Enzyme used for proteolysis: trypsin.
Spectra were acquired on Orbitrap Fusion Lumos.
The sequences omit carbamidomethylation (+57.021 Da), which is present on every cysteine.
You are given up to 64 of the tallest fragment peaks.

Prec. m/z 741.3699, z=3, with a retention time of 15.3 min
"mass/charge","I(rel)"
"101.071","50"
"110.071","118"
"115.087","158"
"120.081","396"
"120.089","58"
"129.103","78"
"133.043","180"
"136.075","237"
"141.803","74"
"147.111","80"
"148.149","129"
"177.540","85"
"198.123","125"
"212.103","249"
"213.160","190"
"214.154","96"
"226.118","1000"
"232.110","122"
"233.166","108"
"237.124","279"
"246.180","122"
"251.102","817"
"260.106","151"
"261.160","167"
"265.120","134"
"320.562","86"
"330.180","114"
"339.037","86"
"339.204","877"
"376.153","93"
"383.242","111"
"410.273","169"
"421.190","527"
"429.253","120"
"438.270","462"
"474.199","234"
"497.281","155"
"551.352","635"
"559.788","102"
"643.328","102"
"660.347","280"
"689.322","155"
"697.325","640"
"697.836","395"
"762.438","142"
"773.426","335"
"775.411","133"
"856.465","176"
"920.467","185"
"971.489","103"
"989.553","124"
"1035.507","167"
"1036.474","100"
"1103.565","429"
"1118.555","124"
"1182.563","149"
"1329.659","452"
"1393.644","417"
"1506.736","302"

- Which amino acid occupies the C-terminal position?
  It is lysine (K).

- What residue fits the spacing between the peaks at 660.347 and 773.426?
  The spacing of 113.079 matches leucine or isoleucine (L/I), whose residue mass is 113.084.

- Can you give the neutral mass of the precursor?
  2221.088 Da, i.e. (m/z − 1.00728) × 3.

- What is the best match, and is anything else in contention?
    DYPQLVLPNFDM[+15.9949]LYNHVK 0.99

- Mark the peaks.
  y1 (147.111); y2 (246.180); y3 (383.242); y4 (497.281); y5 (660.347); y6 (773.426); y7 (920.467); y8 (1035.507); y9 (1182.563); y11 (1393.644); y11 2+ (697.325); y12 (1506.736); b3 (376.153); y1-H2O (129.103); y5-NH3 (643.328); y7-CH4SO (856.465); y8-CH4SO (971.489); y9-CH4SO (1118.555); y11-CH4SO (1329.659); a2 (251.102); internal PQL (339.204); internal PQLV (438.270); internal PNFD (474.199); internal PQLVL (551.352); Q immonium (101.071); H immonium (110.071); F immonium (120.081); Y immonium (136.075)